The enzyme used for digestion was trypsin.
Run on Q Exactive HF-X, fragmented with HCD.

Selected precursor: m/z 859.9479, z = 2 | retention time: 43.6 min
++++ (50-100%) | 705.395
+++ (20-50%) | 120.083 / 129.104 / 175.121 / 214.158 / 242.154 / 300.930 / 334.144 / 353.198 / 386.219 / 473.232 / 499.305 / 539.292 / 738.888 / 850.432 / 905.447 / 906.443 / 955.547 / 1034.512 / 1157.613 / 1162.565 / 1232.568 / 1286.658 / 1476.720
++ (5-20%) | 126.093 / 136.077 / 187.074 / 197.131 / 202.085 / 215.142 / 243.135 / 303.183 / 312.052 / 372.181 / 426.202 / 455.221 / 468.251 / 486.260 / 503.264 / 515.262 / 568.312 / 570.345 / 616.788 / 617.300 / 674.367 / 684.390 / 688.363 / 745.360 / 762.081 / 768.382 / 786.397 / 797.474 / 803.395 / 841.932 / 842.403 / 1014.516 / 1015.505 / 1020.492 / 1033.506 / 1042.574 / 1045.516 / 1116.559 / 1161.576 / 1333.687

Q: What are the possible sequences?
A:
#1 IEETIAELDYRPNR (prob. 99%)

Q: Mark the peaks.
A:
mz,ion
136.077,immonium Y
175.121,y1
215.142,a2
243.135,b2
372.181,b3
386.219,y3
455.221,b4-H2O
473.232,b4
568.312,b5-H2O
674.367,y11 2+
688.363,y5-NH3
705.395,y5
738.888,y12 2+
768.382,b7-H2O
786.397,b7
803.395,y13 2+
1014.516,b9
1045.516,y8-NH3
1116.559,y9-NH3
1333.687,b11
1476.720,y12

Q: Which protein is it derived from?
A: Transcriptional regulator KdgR, KDG operon repressor (C122C_1990, A0ABM9UZ64, Leuconostoc gasicomitatum), residues 40 to 53 (other genes whose proteins hold it: 1).

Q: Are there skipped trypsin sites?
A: No missed cleavages.

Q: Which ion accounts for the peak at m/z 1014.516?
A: The signal at m/z 1014.516 corresponds to b9, namely the first 9 residues (IEETIAELD), charge 1+.

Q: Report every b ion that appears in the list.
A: b2, b3, b4, b7, b9 and b11.